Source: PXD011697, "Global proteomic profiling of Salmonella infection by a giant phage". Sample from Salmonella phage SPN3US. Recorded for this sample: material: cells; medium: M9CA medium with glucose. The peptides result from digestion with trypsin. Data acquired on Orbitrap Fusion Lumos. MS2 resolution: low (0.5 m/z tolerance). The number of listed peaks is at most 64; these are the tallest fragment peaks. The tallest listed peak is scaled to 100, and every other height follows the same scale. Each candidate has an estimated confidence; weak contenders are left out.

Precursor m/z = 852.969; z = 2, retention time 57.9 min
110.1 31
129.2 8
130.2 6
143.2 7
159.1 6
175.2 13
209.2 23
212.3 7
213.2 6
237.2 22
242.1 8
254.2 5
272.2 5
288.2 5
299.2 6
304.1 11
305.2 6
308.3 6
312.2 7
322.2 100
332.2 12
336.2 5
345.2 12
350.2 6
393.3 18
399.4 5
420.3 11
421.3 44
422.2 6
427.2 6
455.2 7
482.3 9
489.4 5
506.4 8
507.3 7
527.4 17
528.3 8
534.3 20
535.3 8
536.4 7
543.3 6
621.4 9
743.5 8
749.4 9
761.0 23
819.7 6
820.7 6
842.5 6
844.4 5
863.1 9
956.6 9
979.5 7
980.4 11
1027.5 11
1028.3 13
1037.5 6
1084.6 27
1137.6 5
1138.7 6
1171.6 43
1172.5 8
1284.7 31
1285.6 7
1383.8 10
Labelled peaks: y1+ +R (175.2), y2+ +L (288.2), y3+ +G (345.2), y4+ +H (482.3), y6+ +NF (743.5), y7+ +V (842.5), y8+ +N (956.6), y9+ +A (1027.5), y10+ +G (1084.6), y11+ +S (1171.6), y12+ +L (1284.7), y13+ +V (1383.8), y14++ +H (761.0), b3+ +LAH (322.2), b4+ +V (421.3), b5+ +L (534.3), b6+ +S (621.4), b8+ +GA (749.4), b3-H2O+ (304.1), a4+ (393.3), a5+ (506.4), imm(H) (110.1), b4+ isotope (422.2), b5+ isotope (535.3), y11+ isotope (1172.5), y12+ isotope (1285.6)
Best hit: LAHVLSGANVNFHGLR
Confidence: 0.99
PTMs: none
Matched intensity: 62%
Backbone bonds with an ion: 13 of 15